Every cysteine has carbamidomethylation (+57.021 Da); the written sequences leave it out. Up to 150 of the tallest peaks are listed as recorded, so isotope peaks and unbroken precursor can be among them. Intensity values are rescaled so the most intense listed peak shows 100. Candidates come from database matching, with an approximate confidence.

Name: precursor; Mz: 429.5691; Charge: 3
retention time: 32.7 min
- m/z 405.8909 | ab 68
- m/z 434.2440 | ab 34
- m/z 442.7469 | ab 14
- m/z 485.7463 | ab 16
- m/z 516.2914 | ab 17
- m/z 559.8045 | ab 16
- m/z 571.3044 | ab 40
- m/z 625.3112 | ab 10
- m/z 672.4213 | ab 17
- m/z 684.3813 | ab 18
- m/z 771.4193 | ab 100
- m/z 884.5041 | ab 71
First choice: APSFLSIHMGVK - almost certain, 99%
Mods: none
Monoisotopic mass: 1285.6853 Da
Mass error: +0.1 ppm
Backbone bonds with an ion: 7 of 11
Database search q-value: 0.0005
Observed mass: 1285.685 Da
Ion assignments:
434.2440  y4
571.3044  y5
684.3813  y6
771.4193  y7
884.5041  y8
559.8045  y10^2+
405.8909  y11^3+
516.2914  b5

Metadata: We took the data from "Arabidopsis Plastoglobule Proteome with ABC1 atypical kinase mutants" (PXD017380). Material from Arabidopsis thaliana was analysed. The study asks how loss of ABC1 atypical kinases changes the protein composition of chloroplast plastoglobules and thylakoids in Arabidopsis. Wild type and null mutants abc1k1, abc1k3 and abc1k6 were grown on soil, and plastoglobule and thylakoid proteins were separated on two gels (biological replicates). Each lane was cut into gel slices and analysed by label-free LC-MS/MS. Sample details: strain: Col-0; time: 2.5 weeks growth; medium: soil, 16 hour photoperiod. Digested with trypsin. For these measurements the instrument was Q Exactive.